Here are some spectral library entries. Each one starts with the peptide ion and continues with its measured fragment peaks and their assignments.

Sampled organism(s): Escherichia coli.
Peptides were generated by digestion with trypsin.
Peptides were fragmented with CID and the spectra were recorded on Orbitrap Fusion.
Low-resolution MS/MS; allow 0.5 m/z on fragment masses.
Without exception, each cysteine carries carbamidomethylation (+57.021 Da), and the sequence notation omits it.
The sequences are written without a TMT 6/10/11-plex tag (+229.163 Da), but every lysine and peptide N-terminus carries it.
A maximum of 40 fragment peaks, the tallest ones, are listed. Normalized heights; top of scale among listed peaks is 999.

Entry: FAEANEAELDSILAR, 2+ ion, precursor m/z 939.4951
1) 559.3	867 (y5+)
2) 577.3	419 (b3+)
3) 739.5	549
4) 787.5	189 (y7+)
5) 801.3	304
6) 838.5	233
7) 869.3	337
8) 891.4	474 (b6+)
9) 904.5	249
10) 914.3	200
11) 916.8	192
12) 923.6	682
13) 930.3	215 (prec-H2O++)
14) 976.0	215
15) 987.5	346 (y9+)
16) 989.3	204
17) 1003.4	209
18) 1008.5	363
19) 1079.5	517
20) 1091.5	455 (b8+)
21) 1116.7	184 (y10+)
22) 1145.6	304
23) 1171.8	271
24) 1202.5	425
25) 1203.6	263
26) 1204.6	282 (b9+)
27) 1221.2	288
28) 1230.6	268 (y11+)
29) 1301.6	411 (y12+)
30) 1302.5	214
31) 1319.6	999 (b10+)
32) 1320.6	200 (b10+ isotope)
33) 1329.5	204
34) 1330.1	218
35) 1339.6	431
36) 1430.7	291 (y13+)
37) 1477.7	607
38) 1478.7	386
39) 1501.6	371 (y14+)
40) 1719.9	677
Conf.: 0.99